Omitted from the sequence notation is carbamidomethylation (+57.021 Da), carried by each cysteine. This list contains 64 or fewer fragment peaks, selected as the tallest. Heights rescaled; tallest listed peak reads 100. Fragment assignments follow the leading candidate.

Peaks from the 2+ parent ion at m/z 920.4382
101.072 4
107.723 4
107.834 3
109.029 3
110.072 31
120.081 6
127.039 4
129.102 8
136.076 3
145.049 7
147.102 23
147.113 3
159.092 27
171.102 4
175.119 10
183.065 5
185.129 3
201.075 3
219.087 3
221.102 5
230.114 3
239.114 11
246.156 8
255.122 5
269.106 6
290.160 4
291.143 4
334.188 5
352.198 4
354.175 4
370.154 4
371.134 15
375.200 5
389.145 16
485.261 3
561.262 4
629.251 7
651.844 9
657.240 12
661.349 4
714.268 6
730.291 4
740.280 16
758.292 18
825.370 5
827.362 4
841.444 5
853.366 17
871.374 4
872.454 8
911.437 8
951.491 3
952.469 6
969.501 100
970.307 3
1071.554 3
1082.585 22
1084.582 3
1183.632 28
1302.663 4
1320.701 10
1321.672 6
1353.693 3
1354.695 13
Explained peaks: y1+ (175.119) | y2+ (246.156) | y3+ (375.200) | y5+ (561.262) | y8+ (872.454) | y9+ (969.501) | y10+ (1082.585) | y11+ (1183.632) | y12+ (1320.701) | b3+ (389.145) | b5+ (657.240) | b6+ (758.292) | b7+ (871.374) | y9-H2O+ (951.491) | y9-NH3+ (952.469) | y12-H2O++ (651.844) | b3-H2O+ (371.134) | b6-H2O+ (740.280) | b7-H2O+ (853.366) | a5+ (629.251) | prec-H2O++ (911.437) | int. HT-H2O (221.102) | int. HT (239.114) | int. MH (269.106) | int. HTL-H2O (334.188) | int. HTL (352.198) | int. MHT (370.154) | imm. H (110.072) | imm. W (159.092)
Sequence: DSWMHTLPPTLGEEAR (confidence 0.99)
Modified residues: none
Calculated monoisotopic mass: 1838.8621 Da
Backbone bonds with an ion: 10 of 15
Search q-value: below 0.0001
Source protein: Dynein axonemal heavy chain 7 (CHLRE_05g244250v5, A0A2K3DSC5)
Taxon: Chlamydomonas reinhardtii

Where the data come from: The material is from Chlamydomonas reinhardtii. Sample details: strain: 21gr (CC-1690, mt+); genotype: wild type; material: cilia. Digestion of the proteins employed trypsin. Fragmentation by HCD; spectra measured on Q Exactive HF.